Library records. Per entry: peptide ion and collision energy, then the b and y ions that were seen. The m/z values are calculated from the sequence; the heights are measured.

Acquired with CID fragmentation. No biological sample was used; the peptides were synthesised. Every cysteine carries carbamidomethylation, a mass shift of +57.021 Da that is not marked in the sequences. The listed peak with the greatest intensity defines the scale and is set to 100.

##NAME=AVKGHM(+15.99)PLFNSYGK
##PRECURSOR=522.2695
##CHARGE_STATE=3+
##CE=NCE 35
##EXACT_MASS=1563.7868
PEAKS
171.113=7% b2
204.134=3% y2
247.148=4% b5++
320.665=42% b6++
358.174=3% y6++
414.716=4% y7++
425.734=18% b8++
454.230=4% y4
463.243=61% y8++
493.288=29% b5
499.268=9% b9++
536.760=17% y9++
568.273=9% y5
599.805=3% b11++
605.290=3% y10++
633.800=28% y11++
640.324=18% b6
681.337=12% b12++
697.848=100% y12++
709.848=11% b13++
715.341=49% y6
747.382=4% y13++
828.425=5% y7
925.478=43% y8

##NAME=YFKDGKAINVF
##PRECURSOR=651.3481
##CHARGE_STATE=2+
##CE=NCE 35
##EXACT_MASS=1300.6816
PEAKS
265.155=5% y2
311.139=15% b2
370.192=3% b6++
379.198=3% y3
439.234=6% b3
462.253=3% b8++
492.282=2% y4
496.282=43% y9++
519.274=8% b9++
554.261=18% b4
563.319=1% y5
568.809=100% b10++
569.816=13% y10++
611.282=4% b5
691.414=2% y6
739.377=11% b6
748.435=18% y7
810.414=9% b7
863.462=35% y8
923.499=38% b8
991.557=27% y9
1037.542=11% b9
1136.610=3% b10

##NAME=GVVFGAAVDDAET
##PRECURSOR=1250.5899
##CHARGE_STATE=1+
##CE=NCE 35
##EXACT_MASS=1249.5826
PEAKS
531.293=4% b6
602.330=17% b7
649.268=2% y6
701.398=22% b8
720.305=4% y7
791.342=2% y8
816.425=14% b9
848.363=6% y9
931.452=24% b10
995.432=12% y10
1002.489=30% b11
1094.500=3% y11
1131.532=100% b12

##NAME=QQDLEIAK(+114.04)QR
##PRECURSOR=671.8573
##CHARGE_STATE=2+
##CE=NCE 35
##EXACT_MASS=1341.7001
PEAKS
257.124=5% b2
303.178=26% y2
372.151=4% b3
429.743=1% y6++
485.235=6% b4
486.285=15% y7++
543.799=9% y8++
545.315=51% y3
584.801=1% b9++
607.828=7% y9++
614.278=17% b5
616.353=100% y4
727.362=9% b6
729.437=67% y5
798.399=9% b7
858.479=42% y6
971.563=10% y7
1040.537=5% b8
1086.590=15% y8
1168.596=3% b9

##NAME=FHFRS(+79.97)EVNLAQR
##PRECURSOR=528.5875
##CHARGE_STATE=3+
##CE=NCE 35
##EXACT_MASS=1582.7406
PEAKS
175.119=12% y1
244.153=4% y4++
285.135=43% b2
294.656=4% b4++
301.174=2% y5++
303.178=7% y2
350.709=2% y6++
374.215=39% y3
378.155=5% b5++
415.230=6% y7++
432.203=5% b3
442.676=22% b6++
487.299=30% y4
492.210=59% b7++
498.729=6% y8++
549.232=44% b8++
576.780=4% y9++
588.304=2% b4
601.342=100% y5
605.774=22% b9++
641.292=18% b10++
650.314=94% y10++
700.410=10% y6
705.322=4% b11++
718.843=4% y11++
755.302=2% b5
829.453=11% y7
884.345=1% b6
983.414=5% b7